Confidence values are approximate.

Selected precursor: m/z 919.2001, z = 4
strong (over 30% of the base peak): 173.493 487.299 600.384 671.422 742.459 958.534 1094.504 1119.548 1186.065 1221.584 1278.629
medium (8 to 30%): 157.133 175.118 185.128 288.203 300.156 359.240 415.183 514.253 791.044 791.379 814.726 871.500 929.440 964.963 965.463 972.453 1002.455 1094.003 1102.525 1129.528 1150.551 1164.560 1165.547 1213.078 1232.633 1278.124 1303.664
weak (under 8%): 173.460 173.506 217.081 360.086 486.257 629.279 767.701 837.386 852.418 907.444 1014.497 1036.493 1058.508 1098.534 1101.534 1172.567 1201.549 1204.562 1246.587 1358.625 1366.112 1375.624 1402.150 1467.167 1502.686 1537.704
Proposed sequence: LADDVDLEQVANETHGHVGADLAALC(cm)SEAALQAIR - very strong
Modified residues: carboxymethylation on C26
Theoretical neutral mass: 3672.7690 Da
Measured neutral mass: 3672.771 Da
Residues the ladder does not order: L1-A2, L7-V10, A11-V18, G19-A20
Fragment ions: 157.133 a2, 175.118 y1, 185.128 b2, 217.081 int SE, 288.203 y2, 300.156 b3, 359.240 y3, 415.183 b4, 486.257 a5, 487.299 y4, 514.253 b5, 600.384 y5, 629.279 b6, 671.422 y6, 742.459 y7, 791.044 b23^3, 791.379 b23^3 13C, 814.726 b24^3, 852.418 b25^3, 871.500 y8, 958.534 y9, 972.453 b18^2, 1036.493 b20^2, 1094.003 b21^2, 1094.504 b21^2 13C, 1098.534 b10, 1101.534 y10-18, 1102.525 y10-17, 1119.548 y10, 1129.528 b33^3, 1150.551 b22^2, 1186.065 b23^2, 1213.078 b24-17^2, 1221.584 b24^2, 1232.633 y11, 1278.124 b25^2, 1278.629 b25^2 13C, 1303.664 y12, 1358.625 b26^2, 1402.150 b27^2, 1537.704 b30^2

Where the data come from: organism=Sus scrofa. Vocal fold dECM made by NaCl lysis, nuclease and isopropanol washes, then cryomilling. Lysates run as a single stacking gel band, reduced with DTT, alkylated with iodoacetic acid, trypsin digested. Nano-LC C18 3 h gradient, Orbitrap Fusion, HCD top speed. Sample conditions: material: vocal fold; treatment: native (not decellularized). Protease used: trypsin. Analysis was carried out on Orbitrap Fusion.